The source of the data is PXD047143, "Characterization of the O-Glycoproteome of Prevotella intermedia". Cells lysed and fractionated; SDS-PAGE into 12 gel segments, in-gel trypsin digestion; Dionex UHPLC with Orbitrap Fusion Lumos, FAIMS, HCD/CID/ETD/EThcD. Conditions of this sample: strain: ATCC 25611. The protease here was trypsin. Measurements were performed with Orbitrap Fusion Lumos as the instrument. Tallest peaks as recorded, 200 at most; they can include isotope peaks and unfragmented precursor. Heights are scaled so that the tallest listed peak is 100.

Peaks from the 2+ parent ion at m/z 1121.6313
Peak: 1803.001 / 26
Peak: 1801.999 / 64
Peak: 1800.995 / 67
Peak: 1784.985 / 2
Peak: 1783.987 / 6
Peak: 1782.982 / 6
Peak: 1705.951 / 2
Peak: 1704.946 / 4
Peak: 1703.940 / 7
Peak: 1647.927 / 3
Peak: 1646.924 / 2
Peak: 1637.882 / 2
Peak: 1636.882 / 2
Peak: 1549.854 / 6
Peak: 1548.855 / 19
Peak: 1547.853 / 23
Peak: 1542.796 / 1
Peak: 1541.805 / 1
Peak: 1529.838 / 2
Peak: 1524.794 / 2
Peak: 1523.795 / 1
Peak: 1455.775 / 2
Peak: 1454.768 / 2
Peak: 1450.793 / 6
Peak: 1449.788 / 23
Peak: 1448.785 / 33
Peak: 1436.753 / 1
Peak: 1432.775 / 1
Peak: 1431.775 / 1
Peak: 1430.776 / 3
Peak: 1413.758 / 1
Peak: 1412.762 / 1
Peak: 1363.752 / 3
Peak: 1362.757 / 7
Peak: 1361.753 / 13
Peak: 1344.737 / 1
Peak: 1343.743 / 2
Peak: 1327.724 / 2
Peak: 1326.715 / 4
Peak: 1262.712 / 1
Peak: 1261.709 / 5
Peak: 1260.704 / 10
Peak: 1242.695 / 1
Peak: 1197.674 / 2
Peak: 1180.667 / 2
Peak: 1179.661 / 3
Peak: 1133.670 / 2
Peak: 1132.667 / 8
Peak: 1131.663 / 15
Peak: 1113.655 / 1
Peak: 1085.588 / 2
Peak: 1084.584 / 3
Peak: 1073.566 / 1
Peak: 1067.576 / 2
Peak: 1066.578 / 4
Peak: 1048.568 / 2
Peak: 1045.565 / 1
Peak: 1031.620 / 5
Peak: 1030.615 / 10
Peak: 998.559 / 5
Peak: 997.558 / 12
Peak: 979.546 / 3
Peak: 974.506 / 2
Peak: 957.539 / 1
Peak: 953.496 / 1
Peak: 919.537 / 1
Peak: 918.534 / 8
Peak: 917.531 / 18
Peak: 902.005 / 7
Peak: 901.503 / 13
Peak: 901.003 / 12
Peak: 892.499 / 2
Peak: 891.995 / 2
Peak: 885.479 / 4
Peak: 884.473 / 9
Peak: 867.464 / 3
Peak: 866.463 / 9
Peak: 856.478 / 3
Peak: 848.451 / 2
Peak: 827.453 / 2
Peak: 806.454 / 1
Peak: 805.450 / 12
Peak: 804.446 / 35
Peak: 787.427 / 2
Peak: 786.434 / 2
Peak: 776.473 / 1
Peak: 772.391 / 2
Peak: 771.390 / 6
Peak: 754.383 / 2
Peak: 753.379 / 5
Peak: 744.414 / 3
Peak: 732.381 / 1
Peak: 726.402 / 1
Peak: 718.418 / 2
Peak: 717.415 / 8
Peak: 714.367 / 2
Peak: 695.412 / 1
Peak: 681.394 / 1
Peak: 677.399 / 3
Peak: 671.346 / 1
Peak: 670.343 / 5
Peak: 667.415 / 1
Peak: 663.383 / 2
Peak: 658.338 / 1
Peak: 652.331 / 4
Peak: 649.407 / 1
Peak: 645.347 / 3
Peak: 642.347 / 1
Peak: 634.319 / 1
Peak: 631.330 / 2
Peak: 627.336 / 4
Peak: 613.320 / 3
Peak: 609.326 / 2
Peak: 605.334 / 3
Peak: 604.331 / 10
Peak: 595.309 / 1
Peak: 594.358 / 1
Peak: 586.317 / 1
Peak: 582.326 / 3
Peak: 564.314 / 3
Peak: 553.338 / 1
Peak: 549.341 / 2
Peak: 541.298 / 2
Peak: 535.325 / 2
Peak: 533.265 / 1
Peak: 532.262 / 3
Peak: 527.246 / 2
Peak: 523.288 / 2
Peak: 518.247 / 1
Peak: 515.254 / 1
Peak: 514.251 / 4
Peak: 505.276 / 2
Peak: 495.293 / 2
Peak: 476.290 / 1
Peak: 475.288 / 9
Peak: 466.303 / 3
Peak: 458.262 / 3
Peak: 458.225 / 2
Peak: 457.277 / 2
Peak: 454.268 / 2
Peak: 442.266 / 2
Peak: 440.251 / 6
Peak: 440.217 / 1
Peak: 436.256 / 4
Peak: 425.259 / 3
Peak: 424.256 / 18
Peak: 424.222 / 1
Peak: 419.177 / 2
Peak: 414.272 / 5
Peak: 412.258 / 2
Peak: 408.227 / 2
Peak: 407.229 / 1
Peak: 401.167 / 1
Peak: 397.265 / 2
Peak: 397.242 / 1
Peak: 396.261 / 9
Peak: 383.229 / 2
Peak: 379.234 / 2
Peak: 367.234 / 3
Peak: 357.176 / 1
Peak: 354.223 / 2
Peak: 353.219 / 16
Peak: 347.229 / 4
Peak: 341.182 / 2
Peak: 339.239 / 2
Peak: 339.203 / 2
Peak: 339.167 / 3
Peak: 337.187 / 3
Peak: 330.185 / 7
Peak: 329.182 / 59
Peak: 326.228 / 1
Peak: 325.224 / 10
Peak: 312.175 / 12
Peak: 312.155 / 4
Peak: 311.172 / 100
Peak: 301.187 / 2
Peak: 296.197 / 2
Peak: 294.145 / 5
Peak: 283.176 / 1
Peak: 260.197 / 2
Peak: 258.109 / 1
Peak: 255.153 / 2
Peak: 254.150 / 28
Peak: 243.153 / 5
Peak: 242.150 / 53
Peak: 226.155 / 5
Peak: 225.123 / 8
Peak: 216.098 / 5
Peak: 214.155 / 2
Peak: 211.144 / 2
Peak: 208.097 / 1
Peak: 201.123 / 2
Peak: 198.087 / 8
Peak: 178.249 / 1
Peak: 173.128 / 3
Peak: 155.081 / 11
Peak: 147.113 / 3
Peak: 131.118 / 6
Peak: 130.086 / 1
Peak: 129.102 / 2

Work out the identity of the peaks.
147.11 is y1; 260.20 is y2; 347.23 is y3; 475.29 is y4; 604.33 is y5; 717.42 is y6; 804.45 is y7; 917.53 is y8; 1030.62 is y9; 1131.66 is y10; 1260.70 is y11; 1361.75 is y12; 1448.79 is y13; 1547.85 is y14; 1646.92 is y15; 1703.94 is y16; 1801.00 is y17; 901.00 is y17^2; 957.54 is y18^2; 242.15 is b2; 329.18 is b3; 442.27 is b4; 695.41 is b7; 129.10 is y1-18; 130.09 is y1-17; 457.28 is y4-18; 458.26 is y4-17; 586.32 is y5-18; 786.43 is y7-18; 787.43 is y7-17; 1113.66 is y10-18; 1242.70 is y11-18; 1343.74 is y12-18; 1430.78 is y13-18; 1529.84 is y14-18; 1782.98 is y17-18; 892.00 is y17-18^2; 225.12 is b2-17; 311.17 is b3-18; 312.16 is b3-17; 424.26 is b4-18; 677.40 is b7-18; 776.47 is b8-18; 214.16 is a2; 301.19 is a3; 414.27 is a4; 667.42 is a7; 155.08 is int. PG; 173.13 is int. SI-28; 198.09 is int. QS-18; 201.12 is int. SI; 211.14 is int. IP; 216.10 is int. QS; 254.15 is int. PGV; 258.11 is int. EQ; 353.22 is int. PGVV; 367.23 is int. IPGV; 419.18 is int. STET; 440.25 is int. PGVVS; 458.23 is int. SLEQ; 541.30 is int. PGVVST; 243.15 is b2 M+1; 255.15 is int. PGV M+1; 312.18 is b3-18 M+1; 330.19 is b3 M+1; 354.22 is int. PGVV M+1; 425.26 is b4-18 M+1; 476.29 is y4 M+1; 605.33 is y5 M+1; 718.42 is y6 M+1; 805.45 is y7 M+1; 806.45 is y7 M+2; 892.50 is y17-18^2 M+1; 901.50 is y17^2 M+1; 902.01 is y17^2 M+2; 918.53 is y8 M+1; 919.54 is y8 M+2; 1031.62 is y9 M+1; 1132.67 is y10 M+1; 1133.67 is y10 M+2; 1261.71 is y11 M+1; 1262.71 is y11 M+2; 1344.74 is y12-18 M+1; 1362.76 is y12 M+1; 1363.75 is y12 M+2; 1431.78 is y13-18 M+1; 1432.78 is y13-18 M+2; 1449.79 is y13 M+1; 1450.79 is y13 M+2; 1548.86 is y14 M+1; 1549.85 is y14 M+2; 1647.93 is y15 M+1; 1704.95 is y16 M+1; 1705.95 is y16 M+2; 1783.99 is y17-18 M+1; 1784.99 is y17-18 M+2; 1802.00 is y17 M+1; 1803.00 is y17 M+2

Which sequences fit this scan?
IQSIPGVVSTETLISLEQSIK
Reliability: very high, 99%

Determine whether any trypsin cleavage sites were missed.
Missed sites: 0.

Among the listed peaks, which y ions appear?
y1, y2, y3, y4, y5, y6, y7, y8, y9, y10, y11, y12, y13, y14, y15, y16, y17 and y18.

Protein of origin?
Transcriptional regulator (CTM50_08845, A0A0H5B3Z9), residues 125 to 145; number of other genes with the same peptide: 1.

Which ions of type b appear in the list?
b2, b3, b4 and b7.